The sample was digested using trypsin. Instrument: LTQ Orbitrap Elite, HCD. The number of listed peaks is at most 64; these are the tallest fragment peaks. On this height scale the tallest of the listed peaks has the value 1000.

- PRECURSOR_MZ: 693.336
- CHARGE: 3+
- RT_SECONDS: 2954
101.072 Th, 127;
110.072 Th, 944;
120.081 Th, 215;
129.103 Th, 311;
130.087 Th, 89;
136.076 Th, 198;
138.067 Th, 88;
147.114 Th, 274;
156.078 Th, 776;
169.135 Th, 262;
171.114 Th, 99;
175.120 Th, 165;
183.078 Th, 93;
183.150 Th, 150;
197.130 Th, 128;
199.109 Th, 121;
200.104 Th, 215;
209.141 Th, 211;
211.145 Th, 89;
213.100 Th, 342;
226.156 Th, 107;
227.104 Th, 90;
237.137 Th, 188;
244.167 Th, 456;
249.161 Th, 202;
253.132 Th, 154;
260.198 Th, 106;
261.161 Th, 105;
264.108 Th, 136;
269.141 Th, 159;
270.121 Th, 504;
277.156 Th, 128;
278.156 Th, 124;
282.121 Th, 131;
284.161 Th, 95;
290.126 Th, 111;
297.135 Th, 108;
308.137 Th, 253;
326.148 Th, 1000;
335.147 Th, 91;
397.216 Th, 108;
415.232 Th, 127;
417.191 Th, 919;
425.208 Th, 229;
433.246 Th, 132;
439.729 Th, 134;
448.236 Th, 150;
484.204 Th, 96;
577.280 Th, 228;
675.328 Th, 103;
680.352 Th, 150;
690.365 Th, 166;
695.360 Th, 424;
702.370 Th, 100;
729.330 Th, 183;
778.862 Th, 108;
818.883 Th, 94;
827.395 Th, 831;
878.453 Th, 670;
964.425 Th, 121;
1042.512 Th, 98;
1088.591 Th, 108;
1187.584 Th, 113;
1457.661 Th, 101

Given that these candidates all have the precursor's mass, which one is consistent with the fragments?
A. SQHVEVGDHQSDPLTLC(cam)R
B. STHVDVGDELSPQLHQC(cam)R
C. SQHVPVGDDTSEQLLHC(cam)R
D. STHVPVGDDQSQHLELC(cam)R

Option D.

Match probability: 99%
Fragment ions: 101.072 [Imm-Q], 110.072 [Imm-H], 175.120 [y1], 308.137 [b3-H2O], 326.148 [b3], 335.147 [y2], 448.236 [y3], 484.204 [PVGDD internal], 577.280 [y4], 690.365 [y5], 729.330 [y12++], 778.862 [y13++], 818.883 [y14-NH3++], 827.395 [y14++], 1042.512 [y8], 1457.661 [y12]